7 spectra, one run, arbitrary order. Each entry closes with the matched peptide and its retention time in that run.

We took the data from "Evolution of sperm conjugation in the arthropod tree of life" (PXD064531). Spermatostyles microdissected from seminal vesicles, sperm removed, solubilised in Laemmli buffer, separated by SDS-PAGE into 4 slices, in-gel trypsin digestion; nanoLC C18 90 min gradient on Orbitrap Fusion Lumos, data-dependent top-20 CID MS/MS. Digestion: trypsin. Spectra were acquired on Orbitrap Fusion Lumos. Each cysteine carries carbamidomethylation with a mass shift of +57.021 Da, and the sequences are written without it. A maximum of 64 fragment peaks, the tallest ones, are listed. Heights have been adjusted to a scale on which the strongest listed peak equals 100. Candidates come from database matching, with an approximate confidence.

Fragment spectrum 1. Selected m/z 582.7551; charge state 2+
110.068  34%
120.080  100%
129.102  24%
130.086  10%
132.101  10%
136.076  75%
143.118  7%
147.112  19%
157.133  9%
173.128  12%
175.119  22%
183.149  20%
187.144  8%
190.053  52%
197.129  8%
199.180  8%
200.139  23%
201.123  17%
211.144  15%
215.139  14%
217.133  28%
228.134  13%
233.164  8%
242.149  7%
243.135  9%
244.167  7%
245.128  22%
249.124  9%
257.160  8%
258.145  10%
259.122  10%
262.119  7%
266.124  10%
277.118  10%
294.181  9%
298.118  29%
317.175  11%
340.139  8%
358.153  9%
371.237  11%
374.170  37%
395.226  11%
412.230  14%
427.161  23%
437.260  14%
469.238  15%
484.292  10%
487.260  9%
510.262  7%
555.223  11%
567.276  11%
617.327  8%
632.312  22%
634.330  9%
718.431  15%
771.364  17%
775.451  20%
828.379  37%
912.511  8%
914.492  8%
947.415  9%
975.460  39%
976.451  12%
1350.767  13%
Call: (ac)-M(ox)FGGFGDTFK - 0.99
Fragment matches: immonium F at 120.08; y1-H2O at 129.10; y1-NH3 at 130.09; y1 at 147.11; b1 at 190.05; int FGG at 262.12; y2 at 294.18; y3 at 395.23; y4 at 510.26; y5 at 567.28; y7 at 771.36; y8 at 828.38; y9 at 975.46
Recorded at 95.7 min

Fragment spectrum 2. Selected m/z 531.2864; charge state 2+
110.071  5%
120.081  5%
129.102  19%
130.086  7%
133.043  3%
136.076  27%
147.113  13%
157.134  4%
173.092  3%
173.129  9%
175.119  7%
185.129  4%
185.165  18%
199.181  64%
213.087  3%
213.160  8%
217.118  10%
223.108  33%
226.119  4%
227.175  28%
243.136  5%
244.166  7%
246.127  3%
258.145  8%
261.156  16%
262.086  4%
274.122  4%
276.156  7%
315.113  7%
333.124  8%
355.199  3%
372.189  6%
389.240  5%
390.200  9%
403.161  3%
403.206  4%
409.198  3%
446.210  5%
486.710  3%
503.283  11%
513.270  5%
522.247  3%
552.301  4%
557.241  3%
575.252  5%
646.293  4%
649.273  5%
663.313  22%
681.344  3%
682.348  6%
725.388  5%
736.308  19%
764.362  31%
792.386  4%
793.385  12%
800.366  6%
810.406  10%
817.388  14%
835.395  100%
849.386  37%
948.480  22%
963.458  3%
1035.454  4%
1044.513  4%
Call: LLATCLENK - 0.99
Fragment matches: y1-H2O at 129.10; y1-NH3 at 130.09; immonium C(cam) at 133.04; y1 at 147.11; int LA-CO at 157.13; int AT at 173.09; int LA at 185.13; a2 at 199.18; b2 at 227.18; int LE at 243.14; int CL-CO at 246.13; y2 at 261.16; int TC at 262.09; int CL at 274.12; int ATC-H2O at 315.11; int ATC at 333.12; y3-H2O at 372.19; y3 at 390.20; y7-H2O^2 at 409.20; int LATC at 446.21; y4 at 503.28; y5-NH3 at 646.29; y5 at 663.31; y6 at 764.36; y7-H2O at 817.39; y7 at 835.40; y8 at 948.48
Recorded at 52.8 min

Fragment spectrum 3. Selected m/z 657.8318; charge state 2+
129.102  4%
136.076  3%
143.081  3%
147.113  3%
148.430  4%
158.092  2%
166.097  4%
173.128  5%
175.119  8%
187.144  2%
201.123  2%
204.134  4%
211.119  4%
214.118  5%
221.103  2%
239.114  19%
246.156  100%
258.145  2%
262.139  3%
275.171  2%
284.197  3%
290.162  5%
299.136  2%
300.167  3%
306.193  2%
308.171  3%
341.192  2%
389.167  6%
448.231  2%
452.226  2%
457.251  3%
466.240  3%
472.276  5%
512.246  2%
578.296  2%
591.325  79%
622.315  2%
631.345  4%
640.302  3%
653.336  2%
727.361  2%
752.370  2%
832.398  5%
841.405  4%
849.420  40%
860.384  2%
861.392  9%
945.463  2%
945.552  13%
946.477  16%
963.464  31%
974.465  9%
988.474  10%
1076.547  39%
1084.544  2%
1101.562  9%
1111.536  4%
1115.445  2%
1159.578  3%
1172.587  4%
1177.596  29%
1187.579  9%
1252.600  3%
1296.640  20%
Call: HTINPSNVNYR - 0.99
Fragment matches: immonium Y at 136.08; y1-NH3 at 158.09; y1 at 175.12; a2 at 211.12; b2-H2O at 221.10; b2 at 239.11; int NPS at 299.14; b4-H2O at 448.23; y3 at 452.23; b4 at 466.24; int PSNVN at 512.25; y6 at 752.37; y7-NH3 at 832.40; y7 at 849.42; y8 at 963.46; y9 at 1076.55; y10-H2O at 1159.58; y10 at 1177.60
Recorded at 39.0 min

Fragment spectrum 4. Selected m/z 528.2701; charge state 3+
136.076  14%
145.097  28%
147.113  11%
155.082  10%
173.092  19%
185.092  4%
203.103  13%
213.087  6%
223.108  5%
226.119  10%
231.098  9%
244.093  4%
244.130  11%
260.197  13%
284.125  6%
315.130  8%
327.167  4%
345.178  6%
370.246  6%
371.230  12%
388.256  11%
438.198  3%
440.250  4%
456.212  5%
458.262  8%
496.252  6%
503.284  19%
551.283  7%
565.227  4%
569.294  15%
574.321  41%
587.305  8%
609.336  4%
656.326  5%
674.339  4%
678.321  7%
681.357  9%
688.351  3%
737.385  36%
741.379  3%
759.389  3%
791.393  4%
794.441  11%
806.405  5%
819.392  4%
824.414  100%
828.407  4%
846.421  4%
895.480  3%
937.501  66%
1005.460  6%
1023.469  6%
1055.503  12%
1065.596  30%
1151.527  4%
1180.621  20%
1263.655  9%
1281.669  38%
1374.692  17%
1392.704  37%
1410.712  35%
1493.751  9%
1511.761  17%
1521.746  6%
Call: ATETDKLSYADQLK - 0.99
Fragment matches: immonium Y at 136.08; a2 at 145.10; y1 at 147.11; b2-H2O at 155.08; b2 at 173.09; int TE-CO at 203.10; int TE-H2O at 213.09; int TE at 231.10; int DQ at 244.09; int DK at 244.13; y2 at 260.20; b3-H2O at 284.13; int ADQ at 315.13; int TDK-H2O at 327.17; int TDK at 345.18; y3-H2O at 370.25; y3-NH3 at 371.23; y3 at 388.26; int TDKL at 458.26; y4 at 503.28; y5 at 574.32; y6 at 737.39; b7-H2O at 741.38; b7 at 759.39; y7-H2O at 806.41; y7 at 824.41; b8-H2O at 828.41; b8 at 846.42; y8 at 937.50; y9 at 1065.60; y10 at 1180.62; y11-H2O at 1263.66; y11 at 1281.67; y12-H2O at 1392.70; y12 at 1410.71; y13-H2O at 1493.75; y13 at 1511.76
Recorded at 52.4 min

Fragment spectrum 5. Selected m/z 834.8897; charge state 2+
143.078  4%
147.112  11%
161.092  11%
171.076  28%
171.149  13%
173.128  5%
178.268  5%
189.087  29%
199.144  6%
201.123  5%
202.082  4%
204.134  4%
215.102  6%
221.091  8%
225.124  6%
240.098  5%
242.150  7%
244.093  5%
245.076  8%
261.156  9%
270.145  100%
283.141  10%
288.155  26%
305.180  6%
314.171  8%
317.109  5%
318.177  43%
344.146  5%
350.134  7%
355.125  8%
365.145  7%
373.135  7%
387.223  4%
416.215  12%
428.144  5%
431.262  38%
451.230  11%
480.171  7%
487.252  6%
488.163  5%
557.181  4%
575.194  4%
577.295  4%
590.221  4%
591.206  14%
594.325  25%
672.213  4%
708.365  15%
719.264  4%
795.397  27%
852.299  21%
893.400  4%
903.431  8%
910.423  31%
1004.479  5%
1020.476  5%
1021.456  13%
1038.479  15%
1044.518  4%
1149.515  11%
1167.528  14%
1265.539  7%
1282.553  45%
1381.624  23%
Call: STVVDEQDSNYLGNK - 0.99
Fragment matches: y1 at 147.11; a2 at 161.09; b2-H2O at 171.08; int VV-CO at 171.15; int TV-CO at 173.13; b2 at 189.09; int VV at 199.14; int TV at 201.12; int SN at 202.08; int VD at 215.10; int QD at 244.09; int DE at 245.08; y2 at 261.16; b3-H2O at 270.15; b3 at 288.16; int VVD at 314.17; int DSN at 317.11; y3 at 318.18; int VDE at 344.15; int DEQ-H2O at 355.13; int SNY at 365.15; int DEQ at 373.14; b4 at 387.22; y4 at 431.26; int DSNY at 480.17; int DEQD at 488.16; y5-NH3 at 577.30; y5 at 594.33; y6 at 708.37; y7 at 795.40; y8-NH3 at 893.40; y8 at 910.42; y9-H2O at 1020.48; y9-NH3 at 1021.46; y9 at 1038.48; y10-H2O at 1149.52; y10 at 1167.53; y11-NH3 at 1265.54; y11 at 1282.55; y12 at 1381.62
Recorded at 54.7 min

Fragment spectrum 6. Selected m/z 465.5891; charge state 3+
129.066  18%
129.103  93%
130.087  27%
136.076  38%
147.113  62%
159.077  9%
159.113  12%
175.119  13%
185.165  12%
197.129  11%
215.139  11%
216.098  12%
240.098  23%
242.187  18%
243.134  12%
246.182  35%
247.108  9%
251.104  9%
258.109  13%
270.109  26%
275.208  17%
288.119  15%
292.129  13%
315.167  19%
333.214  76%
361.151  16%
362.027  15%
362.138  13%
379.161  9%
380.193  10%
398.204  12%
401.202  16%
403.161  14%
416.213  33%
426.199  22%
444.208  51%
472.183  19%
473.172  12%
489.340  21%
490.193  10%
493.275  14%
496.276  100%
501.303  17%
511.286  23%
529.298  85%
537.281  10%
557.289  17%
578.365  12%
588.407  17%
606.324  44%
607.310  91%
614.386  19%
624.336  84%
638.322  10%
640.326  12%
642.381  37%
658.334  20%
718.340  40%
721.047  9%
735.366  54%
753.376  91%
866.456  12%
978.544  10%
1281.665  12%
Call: IKGTELEQYSVK - 0.99
Fragment matches: y1-H2O at 129.10; y1-NH3 at 130.09; immonium Y at 136.08; y1 at 147.11; int GT at 159.08; int EL-CO at 215.14; int EQ-H2O at 240.10; b2 at 242.19; int EL at 243.13; y2 at 246.18; int YS at 251.10; int EQ at 258.11; int GTE-H2O at 270.11; int GTE at 288.12; int QY at 292.13; y3 at 333.21; int QYS-H2O at 361.15; int QYS at 379.16; int GTEL at 401.20; int KGTE at 416.21; y4 at 496.28; a5 at 501.30; b5-H2O at 511.29; b5 at 529.30; y5-H2O at 606.32; y5-NH3 at 607.31; a6 at 614.39; y5 at 624.34; b6 at 642.38; y6-H2O at 735.37; y6 at 753.38; y7 at 866.46; y11 at 1281.67
Recorded at 50.5 min

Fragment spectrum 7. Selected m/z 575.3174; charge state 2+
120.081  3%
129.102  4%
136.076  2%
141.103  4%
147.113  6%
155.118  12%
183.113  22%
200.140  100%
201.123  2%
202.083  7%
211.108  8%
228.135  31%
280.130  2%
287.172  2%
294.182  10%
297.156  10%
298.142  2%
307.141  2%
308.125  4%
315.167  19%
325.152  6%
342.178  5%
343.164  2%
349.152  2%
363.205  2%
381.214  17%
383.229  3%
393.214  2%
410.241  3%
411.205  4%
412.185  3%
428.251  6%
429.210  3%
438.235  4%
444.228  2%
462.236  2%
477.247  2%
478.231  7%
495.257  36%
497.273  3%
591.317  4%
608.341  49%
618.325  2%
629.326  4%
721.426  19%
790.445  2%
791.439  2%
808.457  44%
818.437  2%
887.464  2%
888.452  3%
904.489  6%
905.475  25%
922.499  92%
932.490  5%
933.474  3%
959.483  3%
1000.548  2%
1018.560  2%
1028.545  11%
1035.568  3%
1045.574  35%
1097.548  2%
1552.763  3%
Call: NLNSIINSFK - 0.99
Fragment matches: immonium F at 120.08; y1-H2O at 129.10; y1 at 147.11; int SI-H2O at 183.11; a2 at 200.14; int SI at 201.12; int NS at 202.08; b2-NH3 at 211.11; b2 at 228.14; y2 at 294.18; int LNS-H2O at 297.16; int LNS at 315.17; b3-NH3 at 325.15; b3 at 342.18; int NSF at 349.15; y3-H2O at 363.21; y3 at 381.21; b4-NH3 at 412.19; int LNSI at 428.25; b4 at 429.21; int INSF at 462.24; y4-H2O at 477.25; y4-NH3 at 478.23; y4 at 495.26; y5-NH3 at 591.32; y5 at 608.34; y6 at 721.43; y7-H2O at 790.45; y7 at 808.46; y8-H2O at 904.49; y8-NH3 at 905.48; y8 at 922.50; y9-NH3 at 1018.56
Recorded at 84.6 min